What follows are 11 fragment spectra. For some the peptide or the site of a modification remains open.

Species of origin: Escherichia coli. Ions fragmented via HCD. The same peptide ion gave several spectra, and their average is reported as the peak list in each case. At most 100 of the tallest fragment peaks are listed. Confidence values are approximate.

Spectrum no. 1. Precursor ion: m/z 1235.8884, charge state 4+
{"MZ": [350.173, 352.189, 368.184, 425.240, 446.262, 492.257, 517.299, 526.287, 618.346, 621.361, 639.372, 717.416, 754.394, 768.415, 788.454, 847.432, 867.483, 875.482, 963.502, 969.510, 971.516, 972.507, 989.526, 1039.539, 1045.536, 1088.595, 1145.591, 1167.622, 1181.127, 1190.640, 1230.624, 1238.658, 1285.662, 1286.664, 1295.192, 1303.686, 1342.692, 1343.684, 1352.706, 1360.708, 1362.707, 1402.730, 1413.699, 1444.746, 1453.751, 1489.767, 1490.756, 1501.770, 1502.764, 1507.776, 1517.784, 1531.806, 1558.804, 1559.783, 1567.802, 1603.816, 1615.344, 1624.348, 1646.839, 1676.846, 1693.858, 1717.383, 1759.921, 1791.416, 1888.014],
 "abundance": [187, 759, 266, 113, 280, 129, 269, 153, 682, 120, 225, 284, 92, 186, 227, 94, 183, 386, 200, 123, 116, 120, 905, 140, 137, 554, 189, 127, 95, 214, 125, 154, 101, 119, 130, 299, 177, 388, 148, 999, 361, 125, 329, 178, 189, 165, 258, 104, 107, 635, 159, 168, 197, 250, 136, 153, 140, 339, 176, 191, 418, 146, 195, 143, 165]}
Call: LDPVTLEVTQAIHNDLKPFGATIN(+0.98)NTTQTLWFGNTVNSAVTAIDAK
Chance of being right: 80%
Competing matches: LDPVTLEVTQAIHNDLKPFGATINN(+0.98)TTQTLWFGNTVNSAVTAIDAK - 20%
From protein: Uncharacterized protein YncE (yncE, P76116)
Ion assignments (first sequence): 446.262 (y4), 517.299 (y5), 618.346 (y6), 717.416 (y7), 788.454 (y8), 875.482 (y9), 989.526 (y10), 1088.595 (y11), 1303.686 (y13), 1360.708 (y14), 1507.776 (y15), 754.394 (y15²⁺), 1693.858 (y16), 847.432 (y16²⁺), 425.240 (b4), 526.287 (b5), 639.372 (b6), 768.415 (b7), 867.483 (b8), 1167.622 (b11), 1531.806 (b14), 1646.839 (b15), 1759.921 (b16), 1888.014 (b17), 1181.127 (b22²⁺), 1295.192 (b24²⁺), 1402.730 (b26²⁺), 1567.802 (b29²⁺), 1045.536 (b29³⁺), 1624.348 (b30²⁺), 1717.383 (b31²⁺), 971.516 (y10-H2O), 972.507 (y10-NH3), 1286.664 (y13-NH3), 1342.692 (y14-H2O), 1343.684 (y14-NH3), 1489.767 (y15-H2O), 1490.756 (y15-NH3), 621.361 (b6-H2O), 1444.746 (b27-NH3²⁺), 1558.804 (b29-H2O²⁺), 1615.344 (b30-H2O²⁺)

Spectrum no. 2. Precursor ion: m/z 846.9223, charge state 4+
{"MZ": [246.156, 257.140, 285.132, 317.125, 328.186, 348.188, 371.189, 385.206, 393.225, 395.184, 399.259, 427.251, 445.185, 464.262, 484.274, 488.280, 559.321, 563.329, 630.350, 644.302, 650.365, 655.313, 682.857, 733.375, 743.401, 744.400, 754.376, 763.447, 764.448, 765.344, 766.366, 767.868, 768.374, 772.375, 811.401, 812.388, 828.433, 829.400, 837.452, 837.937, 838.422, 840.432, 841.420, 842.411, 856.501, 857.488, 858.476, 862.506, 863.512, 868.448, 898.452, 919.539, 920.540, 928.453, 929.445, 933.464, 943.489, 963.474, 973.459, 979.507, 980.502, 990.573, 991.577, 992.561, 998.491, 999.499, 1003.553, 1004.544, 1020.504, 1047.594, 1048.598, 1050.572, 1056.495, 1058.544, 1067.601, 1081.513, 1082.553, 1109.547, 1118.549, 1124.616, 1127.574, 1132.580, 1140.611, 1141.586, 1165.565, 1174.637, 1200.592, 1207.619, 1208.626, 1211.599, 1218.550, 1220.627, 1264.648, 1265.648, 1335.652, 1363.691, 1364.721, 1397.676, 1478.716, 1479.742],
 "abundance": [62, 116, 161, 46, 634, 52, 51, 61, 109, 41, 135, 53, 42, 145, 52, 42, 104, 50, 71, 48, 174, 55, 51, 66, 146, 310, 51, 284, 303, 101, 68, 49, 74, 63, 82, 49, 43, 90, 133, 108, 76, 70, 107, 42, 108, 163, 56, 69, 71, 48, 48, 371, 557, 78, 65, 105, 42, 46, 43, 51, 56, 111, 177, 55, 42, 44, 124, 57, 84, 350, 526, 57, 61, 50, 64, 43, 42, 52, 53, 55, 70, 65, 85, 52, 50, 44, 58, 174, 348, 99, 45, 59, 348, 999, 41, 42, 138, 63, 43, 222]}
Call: LGEAMQAVQFGN(+0.98)PAERNDIAM(+15.99)GPLINAAALER
Chance of being right: 40%
Competing matches: LGEAMQAVQFGNPAERN(+0.98)DIAM(+15.99)GPLINAAALER - 40%; LGEAM(+15.99)QAVQFGN(+0.98)PAERNDIAMGPLINAAALER - 10%
From protein: Lactaldehyde dehydrogenase (aldA, P25553)
Ion assignments (first sequence): 488.280 (y4), 559.321 (y5), 630.350 (y6), 744.400 (y7), 857.488 (y8), 1067.601 (y10), 1124.616 (y11), 371.189 (b4), 928.453 (b9), 1132.580 (b11), 1264.648 (b24²⁺), 840.432 (y8-NH3), 1050.572 (y10-NH3), 1118.549 (y21-NH3²⁺), 1220.627 (y23-NH3²⁺), 1397.676 (b14-H2O), 842.411 (precursor-H2O⁴⁺), 929.445 (b9+i)

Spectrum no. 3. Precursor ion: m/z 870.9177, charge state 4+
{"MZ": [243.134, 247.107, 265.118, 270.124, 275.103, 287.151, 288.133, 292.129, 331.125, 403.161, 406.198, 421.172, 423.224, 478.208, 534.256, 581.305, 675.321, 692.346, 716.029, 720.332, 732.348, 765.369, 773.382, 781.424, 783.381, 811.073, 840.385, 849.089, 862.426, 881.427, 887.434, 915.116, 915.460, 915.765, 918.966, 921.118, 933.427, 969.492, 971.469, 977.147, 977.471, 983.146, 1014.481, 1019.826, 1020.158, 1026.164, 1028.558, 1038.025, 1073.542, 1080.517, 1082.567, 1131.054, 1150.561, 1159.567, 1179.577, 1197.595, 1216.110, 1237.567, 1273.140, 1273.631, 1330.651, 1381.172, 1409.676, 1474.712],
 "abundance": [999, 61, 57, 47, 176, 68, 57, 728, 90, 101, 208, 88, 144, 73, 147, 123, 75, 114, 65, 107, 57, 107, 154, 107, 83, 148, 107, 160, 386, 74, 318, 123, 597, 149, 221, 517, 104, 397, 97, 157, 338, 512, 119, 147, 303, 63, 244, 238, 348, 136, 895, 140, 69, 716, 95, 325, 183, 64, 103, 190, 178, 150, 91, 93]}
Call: LEYQWTNN(+0.98)IGDAHTIGTRPDN(+0.98)GMLSLGVSYR
Chance of being right: 50%
Competing matches: LEYQWTN(+0.98)NIGDAHTIGTRPDN(+0.98)GMLSLGVSYR - 45%
From protein: Outer membrane protein A (ompA, P0A910)
Ion assignments (first sequence): 581.305 (y5), 781.424 (y7), 1082.567 (y10), 1197.595 (y11), 1409.676 (y13), 783.381 (y14²⁺), 862.426 (y16²⁺), 918.966 (y17²⁺), 969.492 (y18²⁺), 1038.025 (y19²⁺), 692.346 (y19³⁺), 1073.542 (y20²⁺), 716.029 (y20³⁺), 1131.054 (y21²⁺), 1159.567 (y22²⁺), 773.382 (y22³⁺), 1216.110 (y23²⁺), 811.073 (y23³⁺), 1273.631 (y24²⁺), 1330.651 (y25²⁺), 887.434 (y25³⁺), 1381.172 (y26²⁺), 921.118 (y26³⁺), 983.146 (y27³⁺), 243.134 (b2), 406.198 (b3), 534.256 (b4), 720.332 (b5), 1179.577 (y11-H2O), 1150.561 (y22-H2O²⁺), 270.124 (internal WT-H2O), 288.133 (internal WT), 292.129 (internal YQ), 331.125 (internal TNN(+0.98)), 403.161 (internal EYQ-H2O), 421.172 (internal EYQ), 478.208 (internal YQW)

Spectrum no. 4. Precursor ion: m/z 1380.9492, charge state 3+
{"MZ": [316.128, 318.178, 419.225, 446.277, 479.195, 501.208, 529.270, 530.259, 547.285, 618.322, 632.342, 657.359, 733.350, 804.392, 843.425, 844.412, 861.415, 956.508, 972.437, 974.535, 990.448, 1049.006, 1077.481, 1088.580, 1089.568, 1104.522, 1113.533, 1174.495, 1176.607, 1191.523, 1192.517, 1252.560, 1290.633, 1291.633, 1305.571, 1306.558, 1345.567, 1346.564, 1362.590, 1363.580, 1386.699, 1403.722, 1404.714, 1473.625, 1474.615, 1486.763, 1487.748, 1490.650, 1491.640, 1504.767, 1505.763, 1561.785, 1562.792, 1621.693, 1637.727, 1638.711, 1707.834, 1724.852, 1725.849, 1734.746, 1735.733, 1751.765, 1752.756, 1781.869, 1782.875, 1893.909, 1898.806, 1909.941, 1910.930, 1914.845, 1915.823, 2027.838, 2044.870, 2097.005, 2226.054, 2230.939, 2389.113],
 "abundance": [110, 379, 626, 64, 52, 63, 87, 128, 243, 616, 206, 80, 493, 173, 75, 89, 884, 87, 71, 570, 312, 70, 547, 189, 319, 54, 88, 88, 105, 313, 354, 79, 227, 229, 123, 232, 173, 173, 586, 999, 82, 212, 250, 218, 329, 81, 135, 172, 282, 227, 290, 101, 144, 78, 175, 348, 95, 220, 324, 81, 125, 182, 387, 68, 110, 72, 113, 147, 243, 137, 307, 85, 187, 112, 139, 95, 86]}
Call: LGFKGETQIN(+0.98)SDLTGYGQWEYNFQGN(+0.98)NSEGADAQTGNK
Chance of being right: 45%
Competing matches: LGFKGETQIN(+0.98)SDLTGYGQWEYN(+0.98)FQGNNSEGADAQTGNK - 25%; LGFKGETQIN(+0.98)SDLTGYGQWEYNFQGNN(+0.98)SEGADAQTGNK - 25%
From protein: Outer membrane porin F (ompF, P02931)
Ion assignments (first sequence): 419.225 (y4), 547.285 (y5), 618.322 (y6), 733.350 (y7), 804.392 (y8), 861.415 (y9), 990.448 (y10), 1077.481 (y11), 1191.523 (y12), 1306.558 (y13), 1363.580 (y14), 1491.640 (y15), 1638.711 (y16), 1752.756 (y17), 1915.823 (y18), 2044.870 (y19), 2230.939 (y20), 318.178 (b3), 446.277 (b4), 632.342 (b6), 974.535 (b9), 1089.568 (b10), 1176.607 (b11), 1291.633 (b12), 1404.714 (b13), 1505.763 (b14), 1562.792 (b15), 1725.849 (b16), 1782.875 (b17), 1910.930 (b18), 2097.005 (b19), 1049.006 (b19²⁺), 2226.054 (b20), 1113.533 (b20²⁺), 2389.113 (b21), 529.270 (y5-H2O), 530.259 (y5-NH3), 972.437 (y10-H2O), 1174.495 (y12-NH3), 1345.567 (y14-H2O), 1346.564 (y14-NH3), 1473.625 (y15-H2O), 1474.615 (y15-NH3), 1621.693 (y16-NH3), 1734.746 (y17-H2O), 1735.733 (y17-NH3), 1898.806 (y18-NH3), 2027.838 (y19-NH3), 843.425 (b8-H2O), 844.412 (b8-NH3), 956.508 (b9-H2O), 1386.699 (b13-H2O), 1487.748 (b14-H2O), 1707.834 (b16-H2O), 1893.909 (b18-NH3), 1104.522 (b20-H2O²⁺), 316.128 (internal WE), 479.195 (internal WEY), 501.208 (internal GQWE), 1192.517 (y12+i)

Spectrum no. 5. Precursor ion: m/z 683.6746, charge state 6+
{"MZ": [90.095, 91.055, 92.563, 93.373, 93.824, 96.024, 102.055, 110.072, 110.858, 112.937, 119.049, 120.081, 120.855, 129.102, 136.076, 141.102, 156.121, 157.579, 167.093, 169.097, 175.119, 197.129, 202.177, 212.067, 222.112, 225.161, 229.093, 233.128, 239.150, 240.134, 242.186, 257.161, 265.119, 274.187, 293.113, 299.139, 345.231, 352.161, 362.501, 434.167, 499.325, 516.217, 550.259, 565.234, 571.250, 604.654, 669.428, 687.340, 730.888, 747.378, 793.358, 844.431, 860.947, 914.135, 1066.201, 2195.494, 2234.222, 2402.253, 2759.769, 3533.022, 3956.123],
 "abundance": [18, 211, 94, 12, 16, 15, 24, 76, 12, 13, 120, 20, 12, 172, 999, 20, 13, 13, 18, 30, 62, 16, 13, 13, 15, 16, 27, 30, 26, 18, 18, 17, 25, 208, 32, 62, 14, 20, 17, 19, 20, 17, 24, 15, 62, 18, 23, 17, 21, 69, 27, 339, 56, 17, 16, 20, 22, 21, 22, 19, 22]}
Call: LKKEIPDEVHVDPYLC(+57.02)TYYYEINNQKPPFNDVR
Chance of being right: 60%
Competing matches: something unlisted - 40%
Ion assignments: 175.119 (y1), 274.187 (y2), 747.378 (y6), 844.431 (y7), 687.340 (y16³⁺), 242.186 (b2), 499.325 (b4), 257.161 (y2-NH3), 225.161 (b2-NH3), 229.093 (internal NN), 265.119 (internal TY), 293.113 (internal YE), 352.161 (internal HVD), 571.250 (internal PPFND), 102.055 (immonium E), 110.072 (immonium H), 120.081 (immonium F), 136.076 (immonium Y)

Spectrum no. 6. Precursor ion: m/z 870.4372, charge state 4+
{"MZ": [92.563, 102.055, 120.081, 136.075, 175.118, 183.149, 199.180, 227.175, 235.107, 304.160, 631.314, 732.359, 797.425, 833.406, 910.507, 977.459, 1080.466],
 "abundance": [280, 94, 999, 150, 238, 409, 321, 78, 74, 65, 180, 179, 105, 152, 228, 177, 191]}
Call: LIPITSQNRIPLLQN(+0.98)GTFDFECGSTTNNVER
Chance of being right: 75%
Competing matches: LIPITSQN(+0.98)RIPLLQNGTFDFECGSTTNNVER - 15%
From protein: Glutamate/aspartate import solute-binding protein (gltI, P37902)
Ion assignments (first sequence): 175.118 (y1), 304.160 (y2), 631.314 (y5), 732.359 (y6), 833.406 (y7), 977.459 (y9), 1080.466 (y10), 227.175 (b2), 199.180 (a2), 102.055 (immonium E), 120.081 (immonium F)

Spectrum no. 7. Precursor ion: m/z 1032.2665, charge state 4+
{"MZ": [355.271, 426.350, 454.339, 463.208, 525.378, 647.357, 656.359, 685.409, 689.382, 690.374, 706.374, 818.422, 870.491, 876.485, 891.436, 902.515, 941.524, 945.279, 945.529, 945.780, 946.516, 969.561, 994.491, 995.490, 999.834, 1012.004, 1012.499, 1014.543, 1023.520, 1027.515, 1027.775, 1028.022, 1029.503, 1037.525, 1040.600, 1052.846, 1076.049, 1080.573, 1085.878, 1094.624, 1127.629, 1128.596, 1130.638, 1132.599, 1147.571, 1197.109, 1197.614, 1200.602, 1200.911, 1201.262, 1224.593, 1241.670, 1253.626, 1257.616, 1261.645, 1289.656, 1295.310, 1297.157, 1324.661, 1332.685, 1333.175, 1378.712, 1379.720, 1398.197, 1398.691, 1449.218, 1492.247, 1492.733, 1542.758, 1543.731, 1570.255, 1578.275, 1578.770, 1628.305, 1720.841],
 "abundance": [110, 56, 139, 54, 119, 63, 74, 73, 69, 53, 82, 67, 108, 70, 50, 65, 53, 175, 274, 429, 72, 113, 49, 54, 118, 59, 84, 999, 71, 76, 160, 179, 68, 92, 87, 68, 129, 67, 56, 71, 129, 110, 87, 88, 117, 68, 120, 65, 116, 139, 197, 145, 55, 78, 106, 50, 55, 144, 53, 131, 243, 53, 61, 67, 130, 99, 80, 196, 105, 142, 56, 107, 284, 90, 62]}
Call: KIIVAC(+57.02)GGAVATSTMAAEEIKELC(+57.02)QN(+0.98)HN(+0.98)IPVELIQC(+57.02)R
Chance of being right: 90%
Competing matches: none close
Mods: carbamidomethylation on C6, carbamidomethylation on C24, deamidation on N26, deamidation on N28 and carbamidomethylation on C36
Molecular formula: C174H293N49O58S4
Explained intensity: 35%
From protein: PTS system galactitol-specific EIIB component (gatB, P37188)
Ion assignments: 463.208 (y3), 689.382 (y5), 818.422 (y6), 1014.543 (y8), 1127.629 (y9), 1379.720 (y11), 690.374 (y11²⁺), 1543.731 (y26²⁺), 1029.503 (y26³⁺), 355.271 (b3), 454.339 (b4), 525.378 (b5), 685.409 (b6), 870.491 (b9), 969.561 (b10), 1040.600 (b11), 1253.626 (y20-H2O²⁺), 1324.661 (y22-H2O²⁺), 1570.255 (y27-H2O²⁺), 656.359 (b14-H2O²⁺), 426.350 (a4), 1027.775 (precursor-H2O⁴⁺), 1028.022 (precursor-NH3⁴⁺)

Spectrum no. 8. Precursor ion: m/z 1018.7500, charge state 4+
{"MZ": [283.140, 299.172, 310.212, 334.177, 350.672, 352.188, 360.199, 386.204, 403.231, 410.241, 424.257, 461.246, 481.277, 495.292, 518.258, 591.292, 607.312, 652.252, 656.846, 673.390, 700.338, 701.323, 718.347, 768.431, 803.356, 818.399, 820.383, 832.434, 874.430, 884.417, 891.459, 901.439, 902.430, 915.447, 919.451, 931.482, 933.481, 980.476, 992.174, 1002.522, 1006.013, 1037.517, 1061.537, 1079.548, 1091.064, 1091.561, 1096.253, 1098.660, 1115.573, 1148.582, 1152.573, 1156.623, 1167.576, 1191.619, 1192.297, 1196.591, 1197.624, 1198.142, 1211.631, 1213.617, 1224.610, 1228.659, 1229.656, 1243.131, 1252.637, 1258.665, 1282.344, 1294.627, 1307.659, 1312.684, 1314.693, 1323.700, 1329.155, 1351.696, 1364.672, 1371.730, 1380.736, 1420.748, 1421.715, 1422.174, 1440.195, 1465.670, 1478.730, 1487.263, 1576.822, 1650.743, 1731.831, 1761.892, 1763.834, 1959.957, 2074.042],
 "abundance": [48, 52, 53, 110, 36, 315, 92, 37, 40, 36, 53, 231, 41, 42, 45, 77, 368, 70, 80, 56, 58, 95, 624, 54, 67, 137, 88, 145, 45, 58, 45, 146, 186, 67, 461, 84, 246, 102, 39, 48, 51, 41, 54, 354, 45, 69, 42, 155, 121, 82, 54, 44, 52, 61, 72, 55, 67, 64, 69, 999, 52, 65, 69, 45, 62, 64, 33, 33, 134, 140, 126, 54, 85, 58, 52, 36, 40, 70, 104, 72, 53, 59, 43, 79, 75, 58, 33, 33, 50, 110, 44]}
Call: LATEFSGN(+0.98)VPVLN(+0.98)AGDGSN(+0.98)QHPTQTLLDLFTIQETQGR
Chance of being right: 85%
Competing matches: something unlisted - 15%
Mods: deamidation on N8, deamidation on N13 and deamidation on N19
Molecular formula: C176H275N47O64
Explained intensity: 29%
From protein: Aspartate carbamoyltransferase catalytic subunit (pyrB, P0A786)
Ion assignments: 360.199 (y3), 461.246 (y4), 718.347 (y6), 1079.548 (y9), 1307.659 (y11), 1420.748 (y12), 1243.131 (y22²⁺), 1329.155 (y24²⁺), 1364.672 (y25²⁺), 1422.174 (y26²⁺), 1478.730 (y27²⁺), 1576.822 (y29²⁺), 1229.656 (b12), 1731.831 (b18), 700.338 (y6-H2O), 701.323 (y6-NH3), 350.672 (y6-H2O²⁺), 915.447 (y8-NH3), 1061.537 (y9-H2O), 803.356 (b8-H2O), 902.430 (b9-H2O), 1211.631 (b12-H2O), 310.212 (internal PVL)

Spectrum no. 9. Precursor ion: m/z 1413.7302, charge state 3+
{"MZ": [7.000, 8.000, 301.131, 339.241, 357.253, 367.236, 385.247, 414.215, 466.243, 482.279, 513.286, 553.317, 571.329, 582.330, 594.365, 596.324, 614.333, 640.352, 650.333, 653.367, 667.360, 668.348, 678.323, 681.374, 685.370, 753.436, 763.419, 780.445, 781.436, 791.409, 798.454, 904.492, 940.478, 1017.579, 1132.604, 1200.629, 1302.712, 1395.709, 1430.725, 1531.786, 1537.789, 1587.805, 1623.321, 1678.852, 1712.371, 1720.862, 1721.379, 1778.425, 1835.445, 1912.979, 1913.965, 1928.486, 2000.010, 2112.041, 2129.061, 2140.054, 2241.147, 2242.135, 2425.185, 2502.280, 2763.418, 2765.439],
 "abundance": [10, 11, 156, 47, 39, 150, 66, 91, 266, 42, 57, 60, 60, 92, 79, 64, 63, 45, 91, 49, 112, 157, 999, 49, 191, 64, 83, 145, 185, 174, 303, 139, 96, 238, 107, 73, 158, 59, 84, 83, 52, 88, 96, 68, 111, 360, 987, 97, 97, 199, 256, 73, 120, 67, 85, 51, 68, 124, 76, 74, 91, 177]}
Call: LATVWNIPVATN(+0.98)VATADFIIQSPHFNDAVDILIPDYQR
Chance of being right: 75%
Competing matches: LATVWNIPVATNVATADFIIQ(+0.98)SPHFNDAVDILIPDYQR - 10%; something unlisted - 15%
From protein: Methylglyoxal synthase (mgsA, P0A731)
Ion assignments (first sequence): 466.243 (y3), 678.323 (y5), 791.409 (y6), 904.492 (y7), 1017.579 (y8), 1132.604 (y9), 1302.712 (y11), 1531.786 (y13), 1678.852 (y14), 1912.979 (y16), 2000.010 (y17), 2241.147 (y19), 1587.805 (y28²⁺), 1623.321 (y29²⁺), 1721.379 (y31²⁺), 385.247 (b4), 571.329 (b5), 685.370 (b6), 798.454 (b7), 1712.371 (y31-H2O²⁺), 367.236 (b4-H2O), 553.317 (b5-H2O), 667.360 (b6-H2O), 668.348 (b6-NH3), 780.445 (b7-H2O), 357.253 (a4), 301.131 (internal WN), 414.215 (internal WNI), 513.286 (internal VWNI), 1913.965 (y16+i), 2242.135 (y19+i)

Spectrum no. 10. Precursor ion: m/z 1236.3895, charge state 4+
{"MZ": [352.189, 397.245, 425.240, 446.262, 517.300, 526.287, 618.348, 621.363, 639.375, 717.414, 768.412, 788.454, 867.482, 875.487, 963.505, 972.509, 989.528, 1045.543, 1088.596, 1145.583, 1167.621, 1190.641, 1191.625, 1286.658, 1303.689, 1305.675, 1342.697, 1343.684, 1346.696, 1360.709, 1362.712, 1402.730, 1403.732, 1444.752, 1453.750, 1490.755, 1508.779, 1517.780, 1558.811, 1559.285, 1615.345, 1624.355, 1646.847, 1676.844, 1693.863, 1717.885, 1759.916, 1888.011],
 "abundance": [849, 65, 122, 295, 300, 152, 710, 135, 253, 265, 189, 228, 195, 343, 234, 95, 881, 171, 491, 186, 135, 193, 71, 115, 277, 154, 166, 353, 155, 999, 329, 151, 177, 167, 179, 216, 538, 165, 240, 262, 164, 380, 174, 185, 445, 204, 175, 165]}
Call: LDPVTLEVTKAIHN(+0.98)DLKPFGATIN(+0.98)N(+0.98)TTQTLWFGNTVNSAVTAIDAK
Chance of being right: 85%
Competing matches: something unlisted - 15%
Mods: deamidation on N14, deamidation on N24 and deamidation on N25
Molecular formula: C221H349N55O73
Explained intensity: 58%
Ion assignments: 446.262 (y4), 517.300 (y5), 618.348 (y6), 717.414 (y7), 788.454 (y8), 875.487 (y9), 989.528 (y10), 1088.596 (y11), 1303.689 (y13), 1360.709 (y14), 1693.863 (y16), 425.240 (b4), 526.287 (b5), 639.375 (b6), 768.412 (b7), 867.482 (b8), 1403.732 (b26²⁺), 972.509 (y10-NH3), 1286.658 (y13-NH3), 1342.697 (y14-H2O), 1343.684 (y14-NH3), 1490.755 (y15-NH3), 1676.844 (y16-NH3), 621.363 (b6-H2O), 397.245 (a4)

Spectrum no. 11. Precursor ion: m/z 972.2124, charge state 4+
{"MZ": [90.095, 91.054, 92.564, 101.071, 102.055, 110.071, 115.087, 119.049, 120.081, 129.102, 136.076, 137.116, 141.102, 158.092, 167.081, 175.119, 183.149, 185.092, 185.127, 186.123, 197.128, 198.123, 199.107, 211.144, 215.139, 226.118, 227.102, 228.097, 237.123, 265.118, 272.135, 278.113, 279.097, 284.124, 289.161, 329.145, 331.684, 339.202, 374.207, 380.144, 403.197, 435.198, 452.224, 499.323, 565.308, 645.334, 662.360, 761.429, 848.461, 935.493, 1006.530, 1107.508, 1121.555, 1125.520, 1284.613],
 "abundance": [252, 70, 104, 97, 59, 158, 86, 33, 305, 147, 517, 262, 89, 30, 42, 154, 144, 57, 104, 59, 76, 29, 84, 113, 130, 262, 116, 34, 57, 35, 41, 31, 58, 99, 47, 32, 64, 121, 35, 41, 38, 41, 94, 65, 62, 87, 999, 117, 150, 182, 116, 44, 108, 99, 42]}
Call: KTLVYC(+57.02)SEGSPEGFNPQLFTSGTTYDASSVPLYNR
Chance of being right: 90%
Competing matches: none close
Mods: carbamidomethylation on C6
Molecular formula: C172H257N43O58S
Explained intensity: 76%
From protein: Dipeptide-binding protein (dppA, P23847)
Ion assignments: 175.119 (y1), 289.161 (y2), 452.224 (y3), 565.308 (y4), 662.360 (y5), 331.684 (y5²⁺), 761.429 (y6), 848.461 (y7), 935.493 (y8), 1006.530 (y9), 1121.555 (y10), 1284.613 (y11), 1125.520 (b10), 158.092 (y1-NH3), 272.135 (y2-NH3), 435.198 (y3-NH3), 645.334 (y5-NH3), 1107.508 (b10-H2O), 167.081 (internal SP-H2O), 183.149 (internal PL-CO), 185.092 (internal SP), 197.128 (internal VP), 198.123 (internal PQ-CO), 199.107 (internal PE-CO), 211.144 (internal PL), 215.139 (internal TL), 226.118 (internal PQ), 227.102 (internal PE), 237.123 (internal TY-CO), 265.118 (internal TY), 278.113 (internal YN), 279.097 (internal YD), 284.124 (internal PEG), 339.202 (internal PQL), 374.207 (internal PLY), 380.144 (internal TYD), 101.071 (immonium Q), 102.055 (immonium E), 120.081 (immonium F), 136.076 (immonium Y)